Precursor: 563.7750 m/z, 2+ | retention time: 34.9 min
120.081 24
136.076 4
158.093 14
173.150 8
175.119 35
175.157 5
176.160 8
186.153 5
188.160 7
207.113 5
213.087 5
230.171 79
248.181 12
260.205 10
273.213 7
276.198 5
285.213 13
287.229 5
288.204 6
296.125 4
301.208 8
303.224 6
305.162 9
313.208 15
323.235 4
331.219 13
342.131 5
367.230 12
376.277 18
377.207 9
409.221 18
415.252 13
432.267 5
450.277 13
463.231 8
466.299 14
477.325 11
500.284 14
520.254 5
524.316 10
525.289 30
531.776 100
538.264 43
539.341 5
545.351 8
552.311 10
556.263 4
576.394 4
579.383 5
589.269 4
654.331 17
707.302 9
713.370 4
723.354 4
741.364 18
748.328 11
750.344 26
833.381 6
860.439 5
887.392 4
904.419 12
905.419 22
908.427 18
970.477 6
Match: (tmt)-M(ox)PDESFR
ID confidence: near certain
Modified residues: a TMT 6/10/11-plex tag on the N-terminus and oxidation on M1; Molecular formula: C45[13C]4H76N11[15N]O16S; Monoisotopic mass: 1125.5327 Da; Precursor error: +2.4 ppm; Explained intensity: 51%; Backbone bonds with an ion: 4 of 6; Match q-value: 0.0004; Organism: Mus musculus; Measured neutral mass: 1125.535 Da
Marked peaks:
ion	m/z
immonium F	120.081
y1-NH3	158.093
y1	175.119
tag ion	230.171
y2-NH3	305.162
internal PDE	342.131
b1	377.207
y3	409.221
y4-H2O	520.254
b3-CH4SO	525.289
prec-CH4SO^2	531.776
y4	538.264
b4-CH4SO	654.331
b5-CH4SO	741.364
y6	750.344

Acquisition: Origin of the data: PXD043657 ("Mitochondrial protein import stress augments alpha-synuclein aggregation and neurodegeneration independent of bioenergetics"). The biological material was derived from Mus musculus. Triton X-100 insoluble spinal cord fraction, EasyPep trypsin/Lys-C digestion, TMT labelling, pooled, high-pH reversed-phase fractionation into 8 fractions, 135 min nanoLC gradient, Orbitrap Fusion Lumos, MS2 at 50k resolution. Conditions of this sample: material: spinal cord, Triton X-100 insoluble fraction; extract: 0.5% Triton X-100 insoluble fraction. Proteins were subjected to digestion with trypsin. Spectrometer: Orbitrap Fusion Lumos.